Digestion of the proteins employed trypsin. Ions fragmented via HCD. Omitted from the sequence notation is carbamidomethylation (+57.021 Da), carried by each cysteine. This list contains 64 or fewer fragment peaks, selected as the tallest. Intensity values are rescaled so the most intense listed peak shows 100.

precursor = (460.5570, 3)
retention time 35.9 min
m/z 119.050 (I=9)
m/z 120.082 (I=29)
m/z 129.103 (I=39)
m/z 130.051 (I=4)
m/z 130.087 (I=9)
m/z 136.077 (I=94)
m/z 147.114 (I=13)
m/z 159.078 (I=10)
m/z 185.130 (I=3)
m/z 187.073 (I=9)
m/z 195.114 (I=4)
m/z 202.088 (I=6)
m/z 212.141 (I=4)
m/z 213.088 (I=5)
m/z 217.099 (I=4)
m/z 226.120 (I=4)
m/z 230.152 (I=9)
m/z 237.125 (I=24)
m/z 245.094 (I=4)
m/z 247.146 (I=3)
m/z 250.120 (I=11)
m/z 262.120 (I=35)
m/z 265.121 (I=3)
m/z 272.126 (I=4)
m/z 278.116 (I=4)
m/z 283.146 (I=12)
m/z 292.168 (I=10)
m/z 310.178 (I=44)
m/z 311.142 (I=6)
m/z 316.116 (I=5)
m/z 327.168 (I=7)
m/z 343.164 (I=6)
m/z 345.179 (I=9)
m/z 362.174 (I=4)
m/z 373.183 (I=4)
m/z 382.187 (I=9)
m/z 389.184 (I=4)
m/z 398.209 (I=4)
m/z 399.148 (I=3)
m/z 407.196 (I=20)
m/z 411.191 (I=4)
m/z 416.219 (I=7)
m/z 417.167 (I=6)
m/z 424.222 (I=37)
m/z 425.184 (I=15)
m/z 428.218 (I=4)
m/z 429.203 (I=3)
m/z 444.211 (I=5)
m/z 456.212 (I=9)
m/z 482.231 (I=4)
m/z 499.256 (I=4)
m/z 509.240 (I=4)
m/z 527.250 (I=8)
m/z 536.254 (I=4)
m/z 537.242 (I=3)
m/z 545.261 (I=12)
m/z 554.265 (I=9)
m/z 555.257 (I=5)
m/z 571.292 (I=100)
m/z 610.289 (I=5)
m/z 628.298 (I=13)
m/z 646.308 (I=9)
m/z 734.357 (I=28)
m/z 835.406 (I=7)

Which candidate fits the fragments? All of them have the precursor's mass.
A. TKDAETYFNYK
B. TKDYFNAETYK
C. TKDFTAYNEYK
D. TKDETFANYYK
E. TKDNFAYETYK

Answer: A
Looking at matched b and y ions, we get 11 for A, 4 for B, 4 for C, 5 for D and 4 for E.

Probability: 99%
Fragment ions: 147.11 y1, 310.18 y2, 424.22 y3, 571.29 y4, 734.36 y5, 835.41 y6, 230.15 b2, 345.18 b3, 416.22 b4, 545.26 b5, 646.31 b6, 129.10 y1-18, 130.09 y1-17, 292.17 y2-18, 407.20 y3-17, 554.27 y4-17, 509.24 y8-18^2, 212.14 b2-18, 327.17 b3-18, 398.21 b4-18, 527.25 b5-18, 628.30 b6-18, 159.08 int. DA-28, 187.07 int. DA, 237.13 int. TY-28, 250.12 int. NY-28, 262.12 int. FN, 265.12 int. TY, 278.12 int. NY, 283.15 int. YF-28, 311.14 int. YF, 316.12 int. DAE, 417.17 int. DAET, 425.18 int. YFN, 444.21 int. KDAE, 120.08 immonium F, 136.08 immonium Y